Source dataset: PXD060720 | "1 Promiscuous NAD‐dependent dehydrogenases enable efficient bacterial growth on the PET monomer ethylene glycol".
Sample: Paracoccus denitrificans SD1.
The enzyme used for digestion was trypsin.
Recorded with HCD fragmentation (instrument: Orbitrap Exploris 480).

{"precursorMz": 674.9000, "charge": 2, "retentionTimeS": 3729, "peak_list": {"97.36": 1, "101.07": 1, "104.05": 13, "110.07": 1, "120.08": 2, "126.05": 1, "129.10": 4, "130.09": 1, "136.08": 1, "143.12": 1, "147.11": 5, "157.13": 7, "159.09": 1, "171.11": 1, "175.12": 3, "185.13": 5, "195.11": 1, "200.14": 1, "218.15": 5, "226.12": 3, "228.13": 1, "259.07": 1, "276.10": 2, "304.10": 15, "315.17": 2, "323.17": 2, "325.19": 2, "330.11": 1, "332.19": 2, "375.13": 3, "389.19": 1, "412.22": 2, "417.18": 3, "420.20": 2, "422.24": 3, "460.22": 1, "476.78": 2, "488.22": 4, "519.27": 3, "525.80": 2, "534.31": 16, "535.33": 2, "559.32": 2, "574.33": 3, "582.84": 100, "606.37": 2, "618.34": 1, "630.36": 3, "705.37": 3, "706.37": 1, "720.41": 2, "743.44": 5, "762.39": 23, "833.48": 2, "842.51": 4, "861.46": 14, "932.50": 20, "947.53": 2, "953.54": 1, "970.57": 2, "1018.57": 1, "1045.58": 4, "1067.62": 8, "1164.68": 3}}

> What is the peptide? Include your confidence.
1) ALPPQVLANLNAK, probability 0.99

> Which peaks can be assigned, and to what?
147.11 = y1 +K | 218.15 = y2 +A | 332.19 = y3 +N | 559.32 = y5 +NL | 630.36 = y6 +A | 743.44 = y7 +L | 842.51 = y8 +V | 970.57 = y9 +Q | 1067.62 = y10 +P | 534.31 = y10^2 | 1164.68 = y11 +P | 582.84 = y11^2 | 185.13 = b2 +AL | 606.37 = b6 | 129.10 = y1-H2O | 130.09 = y1-NH3 | 200.14 = y2-H2O | 315.17 = y3-NH3 | 953.54 = y9-NH3 | 525.80 = y10-NH3^2 | 574.33 = y11-NH3^2 | 157.13 = a2 | 195.11 = int PP | 226.12 = int PQ | 228.13 = int QV | 323.17 = int PPQ | 325.19 = int PQV | 422.24 = int PPQV | 535.33 = int PPQVL | 101.07 = imm. Q